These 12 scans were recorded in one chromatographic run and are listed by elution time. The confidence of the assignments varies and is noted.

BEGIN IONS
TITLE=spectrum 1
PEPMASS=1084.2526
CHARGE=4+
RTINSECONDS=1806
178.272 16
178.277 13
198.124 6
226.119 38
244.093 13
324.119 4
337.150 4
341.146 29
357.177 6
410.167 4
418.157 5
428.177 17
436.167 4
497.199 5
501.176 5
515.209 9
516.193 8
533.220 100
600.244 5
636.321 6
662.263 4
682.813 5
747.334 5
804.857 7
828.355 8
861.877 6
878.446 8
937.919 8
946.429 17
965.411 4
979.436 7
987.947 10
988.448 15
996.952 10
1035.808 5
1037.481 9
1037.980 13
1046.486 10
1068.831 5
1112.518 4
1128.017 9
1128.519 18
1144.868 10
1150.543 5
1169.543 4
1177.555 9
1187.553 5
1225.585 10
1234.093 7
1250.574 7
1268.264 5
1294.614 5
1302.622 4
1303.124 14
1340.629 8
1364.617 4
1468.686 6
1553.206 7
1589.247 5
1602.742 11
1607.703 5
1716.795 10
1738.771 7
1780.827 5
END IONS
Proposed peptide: HNLRDLENEENENNK[Acetyl]TVYVIHPNC[Carbamidomethyl]EVLDQLEPQDSS, 40%
Peak annotations: 198.12 internal PQ-CO, 226.12 internal PQ, 244.09 internal EN, 341.15 internal PQD, 357.18 internal LEN, 418.16 y4-H2O, 428.18 internal PQDS, 436.17 y4, 501.18 internal PNC[Carbamidomethyl]E, 515.21 y5-H2O, 516.19 y5-NH3, 533.22 y5, 600.24 internal PNC[Carbamidomethyl]EV, 636.32 b5, 662.26 y6, 682.81 b11 2+, 747.33 b12 2+, 878.45 b7, 937.92 b15-NH3 2+, 946.43 b15 2+, 987.95 b16-H2O 2+, 988.45 b16-NH3 2+, 996.95 b16 2+, 1037.48 b17-H2O 2+, 1037.98 b17-NH3 2+, 1046.49 b17 2+, 1128.02 b18 2+, 1128.52 b18 2+ iso1, 1177.56 b19 2+, 1225.59 b20-NH3 2+, 1234.09 b20 2+, 1250.57 b10, 1302.62 b21 2+, 1364.62 b11, 1607.70 b13

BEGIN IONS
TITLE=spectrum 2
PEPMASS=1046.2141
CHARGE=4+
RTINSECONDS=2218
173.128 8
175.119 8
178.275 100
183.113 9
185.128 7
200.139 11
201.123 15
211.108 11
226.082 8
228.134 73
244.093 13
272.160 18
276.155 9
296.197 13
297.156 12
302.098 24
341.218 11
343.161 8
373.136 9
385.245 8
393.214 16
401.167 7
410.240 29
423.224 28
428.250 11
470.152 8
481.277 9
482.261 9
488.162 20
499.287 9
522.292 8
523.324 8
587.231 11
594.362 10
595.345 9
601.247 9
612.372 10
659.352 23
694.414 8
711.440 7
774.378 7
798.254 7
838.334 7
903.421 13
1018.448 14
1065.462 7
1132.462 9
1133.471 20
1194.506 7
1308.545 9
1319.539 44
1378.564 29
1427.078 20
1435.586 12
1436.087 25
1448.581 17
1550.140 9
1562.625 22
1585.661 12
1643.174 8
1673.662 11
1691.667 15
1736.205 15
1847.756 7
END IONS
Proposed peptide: LNLSLAVGEDADINPEEHSNSGAGVENEGEDDEDHVFEK via the M+1 peak, 45% / LNLSLAVGEDADIN[Deamidated]PEEHSNSGAGVENEGEDDEDHVFEK, 40%
The extra dalton could be deamidation or an isotope peak.
Protein's organism: Saccharomyces cerevisiae
Peak annotations, taking the likeliest candidate: 173.13 internal LS-CO, 183.11 internal LS-H2O, 185.13 internal LA, 200.14 a2, 201.12 internal LS, 211.11 b2-NH3, 226.08 internal EN-H2O, 228.13 b2, 244.09 internal EN, 272.16 internal SLA, 276.16 y2, 302.10 internal GED, 341.22 b3, 343.16 internal DIN, 373.14 internal ENE, 385.25 internal LSLA, 401.17 internal VGED, 410.24 b4-H2O, 423.22 y3, 428.25 b4, 522.29 y4, 523.32 b5-H2O, 594.36 b6-H2O, 595.35 b6-NH3, 612.37 b6, 659.35 y5, 694.41 b7-NH3, 711.44 b7, 774.38 y6, 903.42 y7, 1018.45 y8, 1132.46 y21 2+, 1133.47 y9, 1319.54 y11, 1378.56 y25 2+, 1427.08 y26-NH3 2+, 1435.59 y26 2+, 1436.09 y26 2+ iso1, 1448.58 y12, 1562.63 y13, 1673.66 y14-H2O, 1691.67 y14, 1847.76 y16

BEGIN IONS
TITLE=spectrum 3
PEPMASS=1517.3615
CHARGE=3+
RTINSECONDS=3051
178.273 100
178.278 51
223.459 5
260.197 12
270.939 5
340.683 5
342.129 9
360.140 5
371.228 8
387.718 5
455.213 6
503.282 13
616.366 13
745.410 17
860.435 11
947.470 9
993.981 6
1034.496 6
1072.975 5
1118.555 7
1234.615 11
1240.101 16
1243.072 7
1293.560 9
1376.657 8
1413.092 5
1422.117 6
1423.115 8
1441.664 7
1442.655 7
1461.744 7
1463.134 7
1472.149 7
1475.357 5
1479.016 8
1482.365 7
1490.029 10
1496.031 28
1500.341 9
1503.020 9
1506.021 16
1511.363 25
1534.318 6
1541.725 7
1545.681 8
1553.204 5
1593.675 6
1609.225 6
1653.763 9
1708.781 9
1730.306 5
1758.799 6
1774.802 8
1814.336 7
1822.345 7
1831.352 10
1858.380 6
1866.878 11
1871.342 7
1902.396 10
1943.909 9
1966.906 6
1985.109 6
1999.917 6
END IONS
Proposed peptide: ETELQMAANLQANNVYQDNERDQEVFLNSLSSDEINELK, carrying a potassium ion in place of a proton (+37.956 Da) at an undetermined site, 40%
Peak annotations: 260.20 y2, 342.13 b3-H2O, 360.14 b3, 371.23 y3-H2O, 455.21 b4-H2O, 503.28 y4, 616.37 y5, 745.41 y6, 860.44 y7, 947.47 y8, 1034.50 y9, 1118.56 y19 2+, 1234.62 y11, 1240.10 y21 2+, 1293.56 b22 2+, 1413.09 b24-H2O 2+, 1461.74 y13, 1463.13 b25-NH3 2+, 1511.36 precursor-H2O 3+, 1758.80 b30 2+

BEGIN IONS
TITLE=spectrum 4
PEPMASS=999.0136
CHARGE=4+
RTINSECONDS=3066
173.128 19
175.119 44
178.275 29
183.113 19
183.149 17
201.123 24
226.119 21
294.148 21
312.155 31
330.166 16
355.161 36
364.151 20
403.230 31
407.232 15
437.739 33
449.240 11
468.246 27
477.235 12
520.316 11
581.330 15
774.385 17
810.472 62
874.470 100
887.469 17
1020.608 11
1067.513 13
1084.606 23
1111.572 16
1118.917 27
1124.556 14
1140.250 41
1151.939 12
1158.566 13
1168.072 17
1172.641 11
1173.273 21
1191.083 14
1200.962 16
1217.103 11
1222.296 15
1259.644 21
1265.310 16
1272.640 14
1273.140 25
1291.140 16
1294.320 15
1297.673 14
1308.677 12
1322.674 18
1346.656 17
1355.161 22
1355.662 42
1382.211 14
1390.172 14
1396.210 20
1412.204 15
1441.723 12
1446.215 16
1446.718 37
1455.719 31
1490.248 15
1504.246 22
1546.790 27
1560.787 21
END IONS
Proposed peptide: unassigned

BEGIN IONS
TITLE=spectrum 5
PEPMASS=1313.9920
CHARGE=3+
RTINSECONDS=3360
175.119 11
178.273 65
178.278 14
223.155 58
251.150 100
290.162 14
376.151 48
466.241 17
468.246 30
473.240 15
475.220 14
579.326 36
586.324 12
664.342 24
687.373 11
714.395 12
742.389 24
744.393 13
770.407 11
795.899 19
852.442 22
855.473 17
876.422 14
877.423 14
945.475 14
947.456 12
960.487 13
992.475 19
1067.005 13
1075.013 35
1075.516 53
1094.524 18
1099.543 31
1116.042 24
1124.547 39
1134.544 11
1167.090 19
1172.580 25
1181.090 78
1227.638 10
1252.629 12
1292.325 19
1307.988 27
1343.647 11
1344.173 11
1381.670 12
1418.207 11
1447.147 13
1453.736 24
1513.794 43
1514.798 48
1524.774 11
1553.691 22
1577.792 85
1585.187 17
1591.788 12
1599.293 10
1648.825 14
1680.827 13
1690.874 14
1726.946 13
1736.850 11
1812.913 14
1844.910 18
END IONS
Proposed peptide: HLTNLYLEDKPEHISQDDVLPVEFLTM[Oxidation]YISYAK via the M+2 peak, 99%
Calculated monoisotopic mass: 3936.9496 Da
Protein's organism: Saccharomyces cerevisiae
Peak annotations: 223.16 a2, 251.15 b2, 466.24 b4, 468.25 y4, 473.24 internal PVEF, 579.33 b5, 586.32 internal PVEFL, 687.37 internal PVEFLT, 714.40 a6, 742.39 b6, 744.39 y6, 795.90 b13 2+, 852.44 b14 2+, 855.47 b7, 992.48 y8, 1075.01 b18 2+, 1075.52 b18 2+ iso1, 1099.54 b9, 1116.04 b19-NH3 2+, 1124.55 b19 2+, 1172.58 b20-NH3 2+, 1181.09 b20 2+, 1227.64 b10, 1252.63 y10, 1381.67 y11, 1453.74 b12, 1513.79 y13-CH4SO, 1514.80 y13-CH4SO iso1, 1577.79 y13, 1690.87 y14, 1736.85 y29 2+

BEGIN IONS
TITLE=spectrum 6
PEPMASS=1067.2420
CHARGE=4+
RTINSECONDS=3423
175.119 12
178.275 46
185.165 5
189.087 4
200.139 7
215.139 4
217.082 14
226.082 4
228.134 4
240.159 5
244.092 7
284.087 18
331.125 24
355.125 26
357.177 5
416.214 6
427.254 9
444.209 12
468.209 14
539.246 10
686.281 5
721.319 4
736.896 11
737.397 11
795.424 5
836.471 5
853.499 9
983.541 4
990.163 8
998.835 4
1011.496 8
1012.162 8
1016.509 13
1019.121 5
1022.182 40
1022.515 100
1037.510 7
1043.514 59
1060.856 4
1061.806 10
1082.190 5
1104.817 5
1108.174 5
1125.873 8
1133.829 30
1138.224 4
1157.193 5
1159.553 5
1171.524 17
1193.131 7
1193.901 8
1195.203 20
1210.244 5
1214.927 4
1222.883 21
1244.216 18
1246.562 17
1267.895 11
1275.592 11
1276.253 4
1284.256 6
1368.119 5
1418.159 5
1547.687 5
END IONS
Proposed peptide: SENLMDTTM[Oxidation]DPPSSMNDALREVVEDETELFPPNLTRR, 15% / SENLMDTTMDPPSSM[Oxidation]NDALREVVEDETELFPPNLTRR, 10% / SENLM[Oxidation]DTTMDPPSSMNDALREVVEDETELFPPNLTRR, 10%
The peaks do not settle the modification site.
Peak annotations, taking the likeliest candidate: 175.12 y1, 189.09 a2, 217.08 b2, 331.13 b3, 357.18 internal ENL, 416.21 a4, 427.25 y7 2+, 444.21 b4, 736.90 y12 2+, 737.40 y12 2+ iso1, 795.42 y20 3+, 836.47 y7-NH3, 853.50 y7, 983.54 y8-NH3, 1022.52 y17 2+

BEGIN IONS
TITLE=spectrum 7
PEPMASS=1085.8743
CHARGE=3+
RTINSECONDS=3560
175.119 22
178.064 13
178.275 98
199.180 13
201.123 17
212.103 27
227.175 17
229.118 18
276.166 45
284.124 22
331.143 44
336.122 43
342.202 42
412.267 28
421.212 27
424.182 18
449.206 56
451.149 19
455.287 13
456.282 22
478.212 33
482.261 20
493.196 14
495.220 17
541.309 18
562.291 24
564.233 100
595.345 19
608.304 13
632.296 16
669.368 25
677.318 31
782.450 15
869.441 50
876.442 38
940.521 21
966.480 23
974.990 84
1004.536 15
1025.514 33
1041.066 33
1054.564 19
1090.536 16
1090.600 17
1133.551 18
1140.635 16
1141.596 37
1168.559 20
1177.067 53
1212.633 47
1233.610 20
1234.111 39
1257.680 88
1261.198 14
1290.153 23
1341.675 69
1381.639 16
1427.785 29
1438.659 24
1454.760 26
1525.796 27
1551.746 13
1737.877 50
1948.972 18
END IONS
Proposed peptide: AC[Trioxidation]ILDILLSSETPNPDAIEASNGTIQEHKK, 85%
Calculated monoisotopic mass: 3254.5977 Da
Precursor error: +1.0 ppm
Protein's organism: Saccharomyces cerevisiae
Peak annotations: 199.18 internal IL-CO, 201.12 internal LS, 212.10 internal PN, 227.18 internal IL, 229.12 internal LD, 284.12 internal PDA, 336.12 b3, 342.20 internal ILD, 412.27 y3, 421.21 a4, 424.18 internal PNPD, 449.21 b4, 455.29 internal ILDI, 493.20 internal C[Trioxidation]ILD, 495.22 internal PNPDA, 541.31 y4, 562.29 y10-H2O 2+, 564.23 b5, 608.30 internal PNPDAI, 669.37 y5, 677.32 b6, 782.45 y6, 869.44 y16 2+, 940.52 y8, 966.48 y18-NH3 2+, 974.99 y18 2+, 1025.51 y19 2+, 1054.56 y9, 1133.55 y21 2+, 1141.60 y10, 1168.56 y22-NH3 2+, 1177.07 y22 2+, 1212.63 y11, 1233.61 y23 2+, 1234.11 y23 2+ iso1, 1290.15 y24 2+, 1341.68 y12, 1454.76 y13, 1525.80 y14, 1737.88 y16, 1948.97 y18

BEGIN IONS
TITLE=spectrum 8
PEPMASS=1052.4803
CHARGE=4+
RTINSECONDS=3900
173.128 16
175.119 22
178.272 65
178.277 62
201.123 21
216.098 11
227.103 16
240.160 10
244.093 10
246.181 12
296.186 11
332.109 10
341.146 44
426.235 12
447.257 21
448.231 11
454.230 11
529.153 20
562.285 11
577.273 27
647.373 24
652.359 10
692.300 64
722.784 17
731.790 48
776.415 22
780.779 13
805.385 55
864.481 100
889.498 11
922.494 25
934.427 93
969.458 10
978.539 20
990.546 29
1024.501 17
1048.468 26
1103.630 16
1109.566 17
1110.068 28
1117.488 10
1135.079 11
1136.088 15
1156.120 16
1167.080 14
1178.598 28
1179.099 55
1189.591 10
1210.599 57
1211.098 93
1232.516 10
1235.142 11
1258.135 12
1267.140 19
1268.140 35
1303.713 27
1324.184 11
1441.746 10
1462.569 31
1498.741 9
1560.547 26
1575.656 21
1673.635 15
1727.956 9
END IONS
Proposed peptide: RQYEDLENS[Phospho]DDDLLSDM[Oxidation]DIDPLREELTLESLSNVK via the M+1 peak, 99%
Calculated monoisotopic mass: 4204.8883 Da
Protein's organism: Saccharomyces cerevisiae
Peak annotations: 173.13 internal LS-CO, 201.12 internal LS, 216.10 internal EN-CO, 244.09 internal EN, 246.18 y2, 447.26 y4, 448.23 b3, 577.27 b4, 647.37 y6, 692.30 b5, 731.79 b12-H3PO4 2+, 776.42 y7, 780.78 b12 2+, 805.39 b6, 864.48 y15 2+, 889.50 y8, 934.43 b7, 978.54 y17 2+, 990.55 y9, 1048.47 b8, 1103.63 y10, 1109.57 y19 2+, 1110.07 y19 2+ iso1, 1117.49 b9-H3PO4, 1135.08 y20-CH4SO 2+, 1167.08 y20 2+, 1178.60 y21-CH4SO 2+, 1179.10 y21-CH4SO 2+ iso1, 1210.60 y21 2+, 1211.10 y21 2+ iso1, 1232.52 b10-H3PO4, 1235.14 y22-CH4SO 2+, 1258.14 y22-H2O 2+, 1267.14 y22 2+, 1462.57 b12-H3PO4, 1560.55 b12, 1575.66 b13-H3PO4, 1673.64 b13, 1727.96 y15

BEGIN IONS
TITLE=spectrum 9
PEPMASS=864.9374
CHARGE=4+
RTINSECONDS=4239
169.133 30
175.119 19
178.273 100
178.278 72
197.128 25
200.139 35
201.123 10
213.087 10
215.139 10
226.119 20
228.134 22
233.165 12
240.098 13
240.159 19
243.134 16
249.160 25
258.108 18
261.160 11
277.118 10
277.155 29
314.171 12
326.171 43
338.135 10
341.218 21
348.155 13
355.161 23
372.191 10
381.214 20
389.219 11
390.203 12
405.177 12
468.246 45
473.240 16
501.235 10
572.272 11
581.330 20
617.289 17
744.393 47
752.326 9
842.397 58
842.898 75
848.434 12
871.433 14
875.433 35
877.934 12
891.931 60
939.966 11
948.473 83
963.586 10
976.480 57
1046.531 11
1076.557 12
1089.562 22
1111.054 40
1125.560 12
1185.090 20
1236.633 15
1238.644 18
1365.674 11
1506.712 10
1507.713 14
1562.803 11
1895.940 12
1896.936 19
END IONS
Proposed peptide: LYLEDKPEHISQDDVLPVEFLTMYISYAK, 99%
Calculated monoisotopic mass: 3455.7211 Da
Precursor error: -0.2 ppm
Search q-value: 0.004
Protein's organism: Saccharomyces cerevisiae
Peak annotations: 169.13 internal PV-CO, 197.13 internal PV, 200.14 y2-H2O, 201.12 y2-NH3, 215.14 internal LT, 233.17 internal FL-CO, 243.13 internal LE, 249.16 a2, 261.16 internal FL, 277.12 internal EF, 277.16 b2, 326.17 internal PVE, 372.19 internal EFL-H2O, 381.21 y3, 390.20 internal EFL, 468.25 y4, 473.24 internal PVEF, 581.33 y5, 744.39 y6, 842.40 b14 2+, 842.90 b14 2+ iso1, 875.43 y7, 891.93 b15 2+, 939.97 b16-NH3 2+, 948.47 b16 2+, 976.48 y8, 1046.53 b18 2+, 1089.56 y9, 1111.05 b19 2+, 1125.56 b9, 1236.63 y10, 1238.64 b10, 1365.67 y11, 1895.94 b16, 1896.94 b16 iso1

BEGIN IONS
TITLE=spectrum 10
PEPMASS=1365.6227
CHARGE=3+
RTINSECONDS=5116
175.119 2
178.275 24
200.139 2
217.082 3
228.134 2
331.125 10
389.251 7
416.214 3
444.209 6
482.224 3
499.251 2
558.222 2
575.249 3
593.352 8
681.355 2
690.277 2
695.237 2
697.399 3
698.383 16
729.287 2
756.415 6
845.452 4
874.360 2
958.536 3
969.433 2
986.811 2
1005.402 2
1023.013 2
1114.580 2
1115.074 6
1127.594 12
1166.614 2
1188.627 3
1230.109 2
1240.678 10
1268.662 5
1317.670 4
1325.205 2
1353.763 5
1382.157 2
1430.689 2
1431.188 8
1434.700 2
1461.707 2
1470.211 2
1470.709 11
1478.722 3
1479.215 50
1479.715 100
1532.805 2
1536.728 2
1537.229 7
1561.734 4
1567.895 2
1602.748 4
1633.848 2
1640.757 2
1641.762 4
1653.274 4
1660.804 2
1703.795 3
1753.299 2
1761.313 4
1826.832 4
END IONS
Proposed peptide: SENLMDTTMDPPSSMNDALREVVEDETELFPPN[Deamidated]LTR, 95%
Calculated monoisotopic mass: 4093.8442 Da
Precursor error: +0.5 ppm
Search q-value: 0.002
Protein's organism: Saccharomyces cerevisiae
Peak annotations: 175.12 y1, 217.08 b2, 331.13 b3, 389.25 y3, 416.21 a4, 444.21 b4, 558.22 b5-NH3, 575.25 b5, 681.36 y6-NH3, 690.28 b6, 698.38 y6, 845.45 y7, 874.36 b8-H2O, 958.54 y8, 1005.40 b9-H2O, 1023.01 y17 2+, 1115.07 y19 2+, 1188.63 y10, 1317.67 y11, 1382.16 y24 2+, 1430.69 y25 2+, 1470.21 y26-H2O 2+, 1470.71 y26-NH3 2+, 1479.22 y26 2+, 1479.72 y26 2+ iso1, 1536.73 y27 2+, 1537.23 y27 2+ iso1, 1561.73 y13, 1660.80 y14

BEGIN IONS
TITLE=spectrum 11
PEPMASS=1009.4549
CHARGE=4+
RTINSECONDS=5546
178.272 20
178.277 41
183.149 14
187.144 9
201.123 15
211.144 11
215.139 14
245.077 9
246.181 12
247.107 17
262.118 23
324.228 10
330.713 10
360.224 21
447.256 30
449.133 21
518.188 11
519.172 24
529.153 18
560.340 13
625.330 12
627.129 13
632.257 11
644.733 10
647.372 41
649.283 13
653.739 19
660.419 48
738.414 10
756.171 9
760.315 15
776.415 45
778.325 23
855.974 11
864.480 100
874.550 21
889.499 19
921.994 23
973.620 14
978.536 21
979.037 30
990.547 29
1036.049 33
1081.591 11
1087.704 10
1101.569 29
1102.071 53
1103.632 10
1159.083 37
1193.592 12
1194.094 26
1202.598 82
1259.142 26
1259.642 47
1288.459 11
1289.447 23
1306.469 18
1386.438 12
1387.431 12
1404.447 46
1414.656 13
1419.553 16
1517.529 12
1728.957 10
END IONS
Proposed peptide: QYEDLENS[Phospho]DDDLLSDMDIDPLREELTLESLSNVK via the M+1 peak, 99%
Calculated monoisotopic mass: 4032.7923 Da
Protein's organism: Saccharomyces cerevisiae
Peak annotations: 183.15 internal PL-CO, 187.14 internal LT-CO, 201.12 internal LS, 211.14 internal PL, 215.14 internal LT, 245.08 internal ED, 246.18 y2, 360.22 y3, 447.26 y4, 449.13 internal SDMD, 518.19 b4-H2O, 519.17 b4-NH3, 560.34 y5, 625.33 internal PLREE, 632.26 b5-NH3, 647.37 y6, 649.28 b5, 738.41 internal PLREEL, 760.32 b6-H2O, 776.42 y7, 778.33 b6, 855.97 y15-NH3 2+, 864.48 y15 2+, 889.50 y8, 921.99 y16 2+, 978.54 y17 2+, 979.04 y17 2+ iso1, 990.55 y9, 1036.05 y18 2+, 1101.57 y19 2+, 1102.07 y19 2+ iso1, 1103.63 y10, 1159.08 y20 2+, 1193.59 y21-H2O 2+, 1194.09 y21-NH3 2+, 1202.60 y21 2+, 1259.14 y22 2+, 1259.64 y22 2+ iso1, 1306.47 b11-H3PO4, 1386.44 b11-H2O, 1387.43 b11-NH3, 1404.45 b11, 1419.55 b12-H3PO4, 1517.53 b12

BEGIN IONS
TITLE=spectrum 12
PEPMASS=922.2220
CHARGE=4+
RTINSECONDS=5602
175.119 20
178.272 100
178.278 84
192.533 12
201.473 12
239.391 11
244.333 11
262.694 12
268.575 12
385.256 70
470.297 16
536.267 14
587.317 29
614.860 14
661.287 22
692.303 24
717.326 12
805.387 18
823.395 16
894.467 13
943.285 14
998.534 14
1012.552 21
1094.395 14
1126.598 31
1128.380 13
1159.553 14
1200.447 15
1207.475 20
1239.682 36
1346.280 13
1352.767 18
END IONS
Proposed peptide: PENTSM[Oxidation]DTDSLLLNSLPTFQLILNSNANQIPLR, 85%
Calculated monoisotopic mass: 3684.8669 Da
Precursor error: -2.2 ppm
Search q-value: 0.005
Protein's organism: Saccharomyces cerevisiae
Peak annotations: 175.12 y1, 385.26 y3, 587.32 internal PTFQL, 1012.55 y9, 1094.40 b10, 1126.60 y10, 1207.48 b11, 1239.68 y11, 1352.77 y12

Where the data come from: The sample analysed here came from Saccharomyces cerevisiae. Crosslinking mass spectrometry was used to check the 3D organisation of the phosphorylated MCM2-7 double hexamer bound to Sld3-Sld7, especially the flexible Sld3/7 regions, in support of cryo-EM models. A single BS3-crosslinked preparation was digested and fractionated by size exclusion chromatography, and each fraction was analysed by LC-MS/MS, with some fractions injected twice. Experimental condition: run type: fraction series; material: purified MCM2-7 double hexamer-Sld3/Sld7 protein complex; treatment: BS3 crosslinking; dose: 5 mM BS3; extract: tryptic peptides, size exclusion enriched crosslinked peptides; fraction: SEC fraction 5. Proteolysis: trypsin. Spectra from Orbitrap Fusion Lumos.